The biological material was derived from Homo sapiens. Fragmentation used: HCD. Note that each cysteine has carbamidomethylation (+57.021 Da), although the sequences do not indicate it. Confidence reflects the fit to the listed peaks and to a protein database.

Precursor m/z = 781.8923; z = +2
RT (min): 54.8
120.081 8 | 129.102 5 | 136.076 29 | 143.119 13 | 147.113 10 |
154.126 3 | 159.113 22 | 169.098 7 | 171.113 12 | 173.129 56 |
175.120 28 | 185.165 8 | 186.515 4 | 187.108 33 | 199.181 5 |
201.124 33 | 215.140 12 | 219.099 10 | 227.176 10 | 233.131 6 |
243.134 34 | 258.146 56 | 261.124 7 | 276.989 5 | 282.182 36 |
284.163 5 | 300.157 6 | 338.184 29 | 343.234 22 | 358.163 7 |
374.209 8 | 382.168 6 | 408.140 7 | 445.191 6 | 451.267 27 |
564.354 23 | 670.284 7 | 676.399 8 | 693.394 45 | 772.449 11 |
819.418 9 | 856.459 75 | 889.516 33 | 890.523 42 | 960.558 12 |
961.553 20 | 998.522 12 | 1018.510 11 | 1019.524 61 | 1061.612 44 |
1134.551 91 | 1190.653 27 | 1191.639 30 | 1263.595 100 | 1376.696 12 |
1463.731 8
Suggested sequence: VSIEDYYELLYR
Certainty: 99%
Other contenders: -
PTMs: none
Molecular formula: C73H107N15O23
Calculated mass: 1561.7664 Da
Mass error: +2.3 ppm
Matched intensity: 62%
Cleavages seen: 10 of 11
Source protein: Interleukin-22 receptor subunit alpha-2 (IL22RA2, Q969J5)
Residues: 193-204
Taxon: Homo sapiens
Order taken from the database: V1-S2
Fragment assignments: imm. Y (136.076) | a2 (159.113) | b2-H2O (169.098) | int SI-CO (173.129) | y1 (175.120) | b2 (187.108) | int LL-CO (199.181) | int SI (201.124) | int IE-CO (215.140) | int LL (227.176) | int IE (243.134) | b3-H2O (282.182) | y2 (338.184) | int IED (358.163) | int EDY (408.140) | int SIED (445.191) | y3 (451.267) | y4 (564.354) | y5 (693.394) | y6 (856.459) | y7 (1019.524) | y8 (1134.551) | y9 (1263.595)